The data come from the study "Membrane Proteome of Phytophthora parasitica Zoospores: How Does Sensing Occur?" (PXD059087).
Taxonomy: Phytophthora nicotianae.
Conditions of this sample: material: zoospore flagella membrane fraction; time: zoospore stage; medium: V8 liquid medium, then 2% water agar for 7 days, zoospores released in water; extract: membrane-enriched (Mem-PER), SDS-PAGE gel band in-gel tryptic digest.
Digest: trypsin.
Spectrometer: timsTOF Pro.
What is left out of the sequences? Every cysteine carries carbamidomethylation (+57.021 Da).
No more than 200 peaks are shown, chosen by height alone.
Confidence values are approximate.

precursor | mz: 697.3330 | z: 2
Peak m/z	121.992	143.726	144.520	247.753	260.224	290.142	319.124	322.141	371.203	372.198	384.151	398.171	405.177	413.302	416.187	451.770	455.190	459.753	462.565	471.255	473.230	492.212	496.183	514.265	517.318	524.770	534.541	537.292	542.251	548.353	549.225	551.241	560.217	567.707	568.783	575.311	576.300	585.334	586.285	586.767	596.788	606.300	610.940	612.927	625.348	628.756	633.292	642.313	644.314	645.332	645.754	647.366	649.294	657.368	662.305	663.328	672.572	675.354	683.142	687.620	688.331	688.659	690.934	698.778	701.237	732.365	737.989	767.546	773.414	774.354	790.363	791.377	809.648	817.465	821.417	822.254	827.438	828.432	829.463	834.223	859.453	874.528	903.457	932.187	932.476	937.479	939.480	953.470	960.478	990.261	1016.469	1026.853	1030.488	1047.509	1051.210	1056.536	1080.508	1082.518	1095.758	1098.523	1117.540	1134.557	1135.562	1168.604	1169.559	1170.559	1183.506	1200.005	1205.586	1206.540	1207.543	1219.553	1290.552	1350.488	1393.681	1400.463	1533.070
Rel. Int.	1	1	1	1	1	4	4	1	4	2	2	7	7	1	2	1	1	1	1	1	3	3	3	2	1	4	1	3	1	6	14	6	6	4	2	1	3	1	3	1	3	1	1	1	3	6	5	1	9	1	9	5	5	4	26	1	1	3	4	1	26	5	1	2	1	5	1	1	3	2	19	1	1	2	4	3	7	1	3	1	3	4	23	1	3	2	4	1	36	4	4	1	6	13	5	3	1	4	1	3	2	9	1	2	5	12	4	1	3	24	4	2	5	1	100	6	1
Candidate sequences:
  STASSGLQLGSDDR (0.99)
Formula: C54H92N18O25 | Calculated monoisotopic mass: 1392.6481 Da | Cleavages seen: 12 of 13 | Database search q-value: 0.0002 | Residues the ladder does not order: S1-T2
Peak identities:
- y2+, 290.14
- y3+, 405.18
- y4+, 492.21
- y5+, 549.23
- y6+, 662.31
- y7+, 790.36
- y8+, 903.46
- y9+, 960.48
- y10+, 1047.51
- y11+, 1134.56
- y12+, 1205.59
- b8+, 732.37
- b13+, 1219.55
- y6-H2O+, 644.31
- y10-NH3+, 1030.49
- b5-H2O+, 416.19
- b7-H2O+, 586.29
- b9-H2O+, 827.44
- parent-H2O++, 688.33
- y11+ 13C, 1135.56